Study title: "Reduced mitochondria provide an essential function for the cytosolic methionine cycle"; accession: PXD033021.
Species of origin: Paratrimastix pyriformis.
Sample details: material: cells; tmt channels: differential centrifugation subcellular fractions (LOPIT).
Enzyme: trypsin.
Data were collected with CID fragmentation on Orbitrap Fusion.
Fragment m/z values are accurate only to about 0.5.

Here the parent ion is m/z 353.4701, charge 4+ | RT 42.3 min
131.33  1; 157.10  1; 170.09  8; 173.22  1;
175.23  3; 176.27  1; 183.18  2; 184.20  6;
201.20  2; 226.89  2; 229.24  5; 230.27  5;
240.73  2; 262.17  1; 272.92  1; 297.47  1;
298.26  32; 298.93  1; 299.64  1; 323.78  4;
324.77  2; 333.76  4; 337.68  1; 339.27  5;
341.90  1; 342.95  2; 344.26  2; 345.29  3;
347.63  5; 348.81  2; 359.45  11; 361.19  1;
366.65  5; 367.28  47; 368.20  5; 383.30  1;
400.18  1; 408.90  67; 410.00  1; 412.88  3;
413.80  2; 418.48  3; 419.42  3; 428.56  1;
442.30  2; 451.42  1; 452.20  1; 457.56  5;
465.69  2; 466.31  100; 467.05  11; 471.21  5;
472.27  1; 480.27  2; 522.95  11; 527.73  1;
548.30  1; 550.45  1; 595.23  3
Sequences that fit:
1. (+229.16)-HIDVANK(+229.16)R (almost certain, 99%)
Mods: a TMT 6/10/11-plex tag on the N-terminus and a TMT 6/10/11-plex tag on K7 | Molecular formula: C56[13C]8H109N17[15N]2O16 | Precursor error: +0.3 ppm | Explained intensity: 70% | Species: Paratrimastix pyriformis | Observed mass: 1409.851 Da | Peptide ends: one end was not made by the enzyme
Identified fragments: 175.23 = y1; 184.20 = b1 2+; 240.73 = b2 2+; 298.26 = b3 2+; 359.45 = y4 2+; 367.28 = b1; 368.20 = b1 iso1; 408.90 = y5 2+; 466.31 = y6 2+; 522.95 = y7 2+; 595.23 = b3